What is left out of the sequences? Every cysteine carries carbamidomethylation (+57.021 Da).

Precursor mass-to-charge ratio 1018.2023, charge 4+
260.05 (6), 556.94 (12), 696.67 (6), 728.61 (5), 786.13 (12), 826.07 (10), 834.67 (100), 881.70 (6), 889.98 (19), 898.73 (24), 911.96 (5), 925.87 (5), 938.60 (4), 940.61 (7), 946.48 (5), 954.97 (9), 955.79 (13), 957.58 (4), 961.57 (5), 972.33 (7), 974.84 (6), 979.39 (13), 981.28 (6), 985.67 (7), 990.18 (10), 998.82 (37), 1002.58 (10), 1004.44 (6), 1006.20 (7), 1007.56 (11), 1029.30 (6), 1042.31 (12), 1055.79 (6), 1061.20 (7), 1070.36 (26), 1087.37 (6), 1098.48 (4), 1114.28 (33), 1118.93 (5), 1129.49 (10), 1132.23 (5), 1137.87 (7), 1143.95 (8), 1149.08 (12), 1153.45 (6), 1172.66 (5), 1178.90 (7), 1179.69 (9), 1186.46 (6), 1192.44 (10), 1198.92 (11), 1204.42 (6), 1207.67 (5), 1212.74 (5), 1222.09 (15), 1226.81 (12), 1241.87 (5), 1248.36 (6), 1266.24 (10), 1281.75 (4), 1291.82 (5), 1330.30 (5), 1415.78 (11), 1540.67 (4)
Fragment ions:
1129.49 → y10+
834.67 → y15++
898.73 → y16++
954.97 → y17++
998.82 → y18++
1070.36 → y20++
1114.28 → y21++
1178.90 → y22++
1222.09 → y23++
1330.30 → y25++
1415.78 → y27++
260.05 → b3+
1540.67 → b14+
1137.87 → b22++
786.13 → y14++ or y22+++
1042.31 → y19++ or y9+
Top candidate: SGDMSFTQEEKGNESSESGSSLQPPNTESAQDVNRSPR
Chance of being right: 90%
Modified residues: none; Elemental formula: C162H257N51O70S; Calculated mass: 4068.7839 Da; Error: -0.9 ppm; Explained intensity: 47%; Bond coverage: 13 of 37; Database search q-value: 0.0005; Neutral mass: 4068.780 Da; Order not shown by the fragments: S1-D3, M4-K11, G12-N13, G19-S20, P24-E28, S29-R38

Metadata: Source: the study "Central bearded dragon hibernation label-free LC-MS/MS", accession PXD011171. The origin of the sample is Pogona vitticeps. For digestion, trypsin was used. Acquired on Orbitrap Fusion Lumos. The fragment scans are low resolution (about ±0.5 m/z).